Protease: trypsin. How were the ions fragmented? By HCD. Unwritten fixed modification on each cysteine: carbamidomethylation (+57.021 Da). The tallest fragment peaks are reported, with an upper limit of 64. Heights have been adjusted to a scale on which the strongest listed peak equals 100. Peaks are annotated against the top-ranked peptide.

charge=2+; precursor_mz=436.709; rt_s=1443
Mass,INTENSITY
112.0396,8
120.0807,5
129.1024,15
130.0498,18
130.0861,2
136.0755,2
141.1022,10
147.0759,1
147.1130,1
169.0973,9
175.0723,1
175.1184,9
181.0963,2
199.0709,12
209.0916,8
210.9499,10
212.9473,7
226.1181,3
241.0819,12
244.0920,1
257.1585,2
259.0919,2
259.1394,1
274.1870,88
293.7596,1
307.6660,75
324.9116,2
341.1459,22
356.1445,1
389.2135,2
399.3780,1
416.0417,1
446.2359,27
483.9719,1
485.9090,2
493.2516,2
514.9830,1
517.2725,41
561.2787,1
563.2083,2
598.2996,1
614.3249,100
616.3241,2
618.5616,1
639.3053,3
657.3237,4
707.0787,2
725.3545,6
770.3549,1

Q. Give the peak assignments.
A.
mz,ion
175.1184,y1
274.1870,y2
389.2135,y3
446.2359,y4
517.2725,y5
259.1394,y5²⁺
614.3249,y6
307.6660,y6²⁺
130.0498,b1
259.0919,b2
356.1445,b3
257.1585,y2-NH3
725.3545,y7-H2O
241.0819,b2-H2O
141.1022,int PA-CO
169.0973,int PA
226.1181,int PAG
244.0920,int AGD
341.1459,int PAGD

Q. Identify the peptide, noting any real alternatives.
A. (+42.01)-SEPAGDVR
Probability correct: 99%